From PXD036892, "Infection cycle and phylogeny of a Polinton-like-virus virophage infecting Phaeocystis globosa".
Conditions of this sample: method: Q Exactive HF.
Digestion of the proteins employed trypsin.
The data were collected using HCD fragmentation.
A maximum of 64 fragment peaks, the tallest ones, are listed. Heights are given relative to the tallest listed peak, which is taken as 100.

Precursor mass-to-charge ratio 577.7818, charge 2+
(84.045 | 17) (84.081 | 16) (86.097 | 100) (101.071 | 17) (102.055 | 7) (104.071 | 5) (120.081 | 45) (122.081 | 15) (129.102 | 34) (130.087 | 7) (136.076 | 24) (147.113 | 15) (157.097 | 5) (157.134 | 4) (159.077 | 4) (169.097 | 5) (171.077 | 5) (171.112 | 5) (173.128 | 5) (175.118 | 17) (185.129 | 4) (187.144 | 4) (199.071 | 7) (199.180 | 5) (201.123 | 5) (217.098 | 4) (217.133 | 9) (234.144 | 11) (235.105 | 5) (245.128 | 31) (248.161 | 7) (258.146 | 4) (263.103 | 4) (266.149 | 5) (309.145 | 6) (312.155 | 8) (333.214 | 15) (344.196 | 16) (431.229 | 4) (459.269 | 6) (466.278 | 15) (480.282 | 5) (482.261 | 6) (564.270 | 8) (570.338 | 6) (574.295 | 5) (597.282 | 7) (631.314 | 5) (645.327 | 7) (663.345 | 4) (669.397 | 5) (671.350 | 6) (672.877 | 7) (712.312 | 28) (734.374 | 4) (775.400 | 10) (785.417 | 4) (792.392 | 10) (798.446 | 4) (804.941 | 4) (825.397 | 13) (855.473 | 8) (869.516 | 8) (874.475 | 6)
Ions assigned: 86.097 = imm(L/I), 120.081 = imm(F), 129.102 = y1-H2O, 712.312 = y6, 84.045 = imm(E-H2O), 84.081 = imm(K-NH3), 147.113 = y1, 825.397 = y7, 312.155 = b3-H2O, 130.087 = y1-NH3, 248.161 = y2, 597.282 = y5, 102.055 = a1, 199.071 = b2-H2O, 482.261 = y4
What it could be: {"ESLIDDSFTK": "near certain, 99%"}
Mods: none
Monoisotopic mass: 1153.5503 Da
Protein match: DNA-directed RNA polymerase subunit beta' (rpoC1, A0A891ZN30)
Protein positions: 584-593
Measured neutral mass: 1153.549 Da
Order not shown by the fragments: E1-L3, S7-F8